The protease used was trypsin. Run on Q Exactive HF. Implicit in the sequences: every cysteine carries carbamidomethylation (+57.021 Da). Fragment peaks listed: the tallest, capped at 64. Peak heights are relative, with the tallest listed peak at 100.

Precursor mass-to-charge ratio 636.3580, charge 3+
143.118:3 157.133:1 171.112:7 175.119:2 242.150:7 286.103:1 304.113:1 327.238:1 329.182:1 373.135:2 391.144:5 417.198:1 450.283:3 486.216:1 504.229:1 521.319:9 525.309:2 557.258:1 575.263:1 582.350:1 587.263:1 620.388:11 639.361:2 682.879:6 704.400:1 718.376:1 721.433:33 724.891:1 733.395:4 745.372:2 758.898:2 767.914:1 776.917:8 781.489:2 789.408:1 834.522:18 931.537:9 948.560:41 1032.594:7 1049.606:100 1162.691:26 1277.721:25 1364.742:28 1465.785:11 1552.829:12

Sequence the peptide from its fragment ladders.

Precursor m/z = 636.3580, charge = 3+, neutral mass = 1906.052 Da.

The y ladder begins at 19.018 (water plus a proton) and is read from the C-terminus:
y1 175.119: +156.101 = R
y3 450.283: +275.164 = maybe F + K; order not shown
y4 521.319: +71.036 = A
y5 620.388: +99.069 = V
y6 721.433: +101.045 = T
y7 834.522: +113.089 = L/I
y8 948.560: +114.038 = N
y9 1049.606: +101.046 = T
y10 1162.691: +113.085 = L/I
y11 1277.721: +115.030 = D
y12 1364.742: +87.021 = S
y13 1465.785: +101.043 = T
y14 1552.829: +87.044 = S
How far from the last y ion to MH+? 354.23 = a gap of unknown composition

For the b series, read from the N-terminus and start from a proton (1.007):
b2 171.112: +170.105 = maybe A + V, or G + L/I; order not shown
b3 242.150: +71.038 = A
b(n) 745.372: +503.222 = a gap of unknown composition

Given the precursor mass, the b ion at 242.150 and the y ion at 1552.829 break bonds that are 113.09 apart: L/I

Partial sequence: [gap 170.105]ALSTSDLTNLTVA[gap 275.164]R. Read L as L or I.

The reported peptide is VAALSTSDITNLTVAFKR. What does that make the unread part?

Gap 170.105 -> VA (170.106)
Gap 275.164 -> FK (275.163)
Total: 1906.052 Da calculated, 1906.052 Da from the precursor.

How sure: confident
What each peak is: 143.118 (a2), 171.112 (b2), 175.119 (y1), 242.150 (b3), 286.103 (int(TSD-H2O)), 304.113 (int(TSD)), 329.182 (int(ITN)), 391.144 (int(STSD)), 417.198 (int(TSDI)), 450.283 (y3), 521.319 (y4), 525.309 (y9 2+), 620.388 (y5), 639.361 (y11 2+), 682.879 (y12 2+), 704.400 (y6-NH3), 721.433 (y6), 724.891 (y13-NH3 2+), 733.395 (y13 2+), 745.372 (b8), 767.914 (y14-H2O 2+), 776.917 (y14 2+), 834.522 (y7), 931.537 (y8-NH3), 948.560 (y8), 1049.606 (y9), 1162.691 (y10), 1277.721 (y11), 1364.742 (y12), 1465.785 (y13), 1552.829 (y14)